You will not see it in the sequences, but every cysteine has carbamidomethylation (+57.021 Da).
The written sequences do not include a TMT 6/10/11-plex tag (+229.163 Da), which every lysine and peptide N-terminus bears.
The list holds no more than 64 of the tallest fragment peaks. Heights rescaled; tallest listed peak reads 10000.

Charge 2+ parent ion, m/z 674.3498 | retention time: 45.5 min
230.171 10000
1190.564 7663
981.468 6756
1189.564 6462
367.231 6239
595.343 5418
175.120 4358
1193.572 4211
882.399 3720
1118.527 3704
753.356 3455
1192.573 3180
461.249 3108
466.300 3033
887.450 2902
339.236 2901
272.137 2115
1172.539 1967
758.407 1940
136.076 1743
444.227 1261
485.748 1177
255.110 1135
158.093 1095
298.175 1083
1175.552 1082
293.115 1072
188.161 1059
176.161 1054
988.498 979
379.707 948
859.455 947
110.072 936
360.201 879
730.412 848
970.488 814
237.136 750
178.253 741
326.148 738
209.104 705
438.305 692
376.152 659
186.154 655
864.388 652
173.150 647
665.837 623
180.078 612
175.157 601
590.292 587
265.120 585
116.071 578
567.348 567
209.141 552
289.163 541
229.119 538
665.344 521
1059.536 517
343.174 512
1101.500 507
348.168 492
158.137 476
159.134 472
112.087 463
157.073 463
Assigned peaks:
175.120  y1
289.163  y2
360.201  y3
461.249  y4
590.292  y5
753.356  y6
882.399  y7
981.468  y8
367.231  b1
466.300  b2
595.343  b3
758.407  b4
379.707  b4²⁺
887.450  b5
444.227  b5²⁺
988.498  b6
1059.536  b7
158.093  y1-NH3
272.137  y2-NH3
343.174  y3-NH3
864.388  y7-H2O
970.488  b6-H2O
485.748  b6-H2O²⁺
339.236  a1
438.305  a2
567.348  a3
730.412  a4
859.455  a5
665.344  precursor-H2O²⁺
665.837  precursor-NH3²⁺
229.119  internal VE
265.120  internal EY-CO
293.115  internal EY
110.072  H immonium
112.087  R-NH3 immonium
136.076  Y immonium
230.171  tag ion
Peptide: HVEYETANR (0.99)
Modified residues: only the fixed ones; Monoisotopic mass: 1346.6782 Da; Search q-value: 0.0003; Protein's organism: Desulfitobacterium hafniense; Termini: one end was not made by the enzyme

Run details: organism=Desulfitobacterium hafniense DCB-2. Sample conditions: strain: DCB-2; material: cells; extract: OFF-Gel peptide fraction; fraction: 05. Proteolytic enzyme: trypsin. Fragmentation: HCD; instrument: Orbitrap Fusion Lumos.